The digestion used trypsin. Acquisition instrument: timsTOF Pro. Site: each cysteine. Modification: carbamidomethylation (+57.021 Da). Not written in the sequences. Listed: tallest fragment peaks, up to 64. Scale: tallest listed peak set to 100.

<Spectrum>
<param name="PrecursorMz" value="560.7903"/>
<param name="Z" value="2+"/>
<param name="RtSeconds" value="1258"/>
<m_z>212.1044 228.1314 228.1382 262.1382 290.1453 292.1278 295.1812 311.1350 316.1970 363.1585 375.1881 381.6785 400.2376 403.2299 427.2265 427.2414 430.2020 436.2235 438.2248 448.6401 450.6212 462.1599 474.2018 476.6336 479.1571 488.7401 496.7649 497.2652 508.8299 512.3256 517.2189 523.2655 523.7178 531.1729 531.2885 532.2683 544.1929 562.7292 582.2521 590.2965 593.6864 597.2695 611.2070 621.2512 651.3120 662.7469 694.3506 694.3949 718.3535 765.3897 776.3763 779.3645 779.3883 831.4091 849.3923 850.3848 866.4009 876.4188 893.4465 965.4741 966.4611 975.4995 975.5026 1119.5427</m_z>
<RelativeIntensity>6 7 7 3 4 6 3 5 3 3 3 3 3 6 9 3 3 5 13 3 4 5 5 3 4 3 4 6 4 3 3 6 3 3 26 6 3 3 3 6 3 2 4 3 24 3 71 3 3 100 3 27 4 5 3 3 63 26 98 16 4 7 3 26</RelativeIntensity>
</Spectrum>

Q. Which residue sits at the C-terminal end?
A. That is arginine (R).

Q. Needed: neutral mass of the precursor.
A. That works out to 1119.566 Da: (m/z − 1.00728) × 2.

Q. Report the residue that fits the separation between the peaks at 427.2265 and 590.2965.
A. The spacing of 163.0700 matches tyrosine (Y), whose residue mass is 163.0633.

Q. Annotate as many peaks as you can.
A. 290.15 (y2); 403.23 (y3); 531.29 (y4); 694.35 (y5); 765.39 (y6); 893.45 (y7); 496.76 (y8 2+); 228.13 (b3); 427.23 (b5); 590.30 (b6); 718.35 (b7); 876.42 (y7-NH3); 438.22 (y7-H2O 2+); 975.50 (y8-NH3); 292.13 (internal YQ)

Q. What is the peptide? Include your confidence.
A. GAVQAYQIDR [99%]
Further peaks fit a co-eluting peptide: GPVSQEFEAR [z=2] - 651.31 (y5); 779.36 (y6); 866.40 (y7); 965.47 (y8)